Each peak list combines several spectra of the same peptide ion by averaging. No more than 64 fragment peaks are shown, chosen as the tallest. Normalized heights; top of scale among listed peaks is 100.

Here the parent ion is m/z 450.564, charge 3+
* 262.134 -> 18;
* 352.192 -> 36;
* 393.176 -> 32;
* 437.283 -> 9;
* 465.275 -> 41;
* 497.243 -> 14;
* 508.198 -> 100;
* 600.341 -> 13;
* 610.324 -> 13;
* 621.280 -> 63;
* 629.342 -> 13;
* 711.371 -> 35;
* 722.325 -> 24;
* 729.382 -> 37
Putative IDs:
- TLHLYTLN(deam)MDK [99%]
Elemental formula: C60H96N14O19S
Bonds covered: 7 of 10
From protein: Methylenetetrahydrofolate reductase (NADH) 1 (Q9SE94)
Residues: 281-291
Species: Zea mays
Annotated peaks:
262.134 y2
352.192 b3
393.176 y3
437.283 a4
465.275 b4
508.198 y4
610.324 b5-H2O
621.280 y5
711.371 b6-H2O
722.325 y6
729.382 b6

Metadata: Sample organism: Zea mays. The experiment used CID for fragmentation.